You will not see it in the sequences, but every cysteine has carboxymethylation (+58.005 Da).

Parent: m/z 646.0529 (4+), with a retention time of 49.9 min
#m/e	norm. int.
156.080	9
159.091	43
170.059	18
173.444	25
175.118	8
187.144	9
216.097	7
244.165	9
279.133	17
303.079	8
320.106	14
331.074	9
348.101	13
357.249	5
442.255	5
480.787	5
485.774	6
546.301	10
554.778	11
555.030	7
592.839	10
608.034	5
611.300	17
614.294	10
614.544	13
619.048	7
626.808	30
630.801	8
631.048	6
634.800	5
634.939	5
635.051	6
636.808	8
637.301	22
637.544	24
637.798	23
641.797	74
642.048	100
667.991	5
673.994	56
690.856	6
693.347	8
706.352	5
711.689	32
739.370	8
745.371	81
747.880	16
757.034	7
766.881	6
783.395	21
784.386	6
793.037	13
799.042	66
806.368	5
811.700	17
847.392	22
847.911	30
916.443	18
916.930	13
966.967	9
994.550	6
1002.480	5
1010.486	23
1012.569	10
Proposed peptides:
  WCTISTHEANKCASFRENVLR (99%)
PTMs: only the fixed ones | Molecular formula: C109H169N33O36S2 | Monoisotopic mass: 2580.1849 Da | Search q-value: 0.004 | Protein: Serotransferrin (TF, Q29443) | Neutral mass: 2580.182 Da | Residues the ladder does not order: A13-L20
Ion assignments:
159.09,imm. W
175.12,y1
320.11,a2
348.10,b2
546.30,y9++
611.30,y15+++
626.81,y10++
641.80,prec-NH3++++
642.05,prec-NH3++++ M+1
673.99,y17+++
690.86,y11++
711.69,y18+++
739.37,y12-NH3++
745.37,y19+++
747.88,y12++
783.40,y13++
799.04,y20+++
847.91,y14++
916.44,y15++
966.97,y16++
1010.49,y17++

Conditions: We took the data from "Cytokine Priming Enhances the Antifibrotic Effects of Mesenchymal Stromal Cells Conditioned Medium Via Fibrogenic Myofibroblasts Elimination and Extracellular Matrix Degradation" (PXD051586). The material is from Homo sapiens. The study tests whether conditioned medium from human adipose-derived mesenchymal stromal cells promotes fibrosis resolution in vitro, and whether cytokine priming of the cells enhances this effect. The secreted proteome of resting and cytokine-primed stromal cell conditioned medium from four donors was profiled by label-free LC-MS/MS. Conditions of this sample: strain: adipose-derived mesenchymal stromal cells; material: conditioned medium; treatment: none (resting); extract: proteins retained on 3 kDa filter. The digest was prepared with trypsin. Source instrument: Orbitrap Fusion.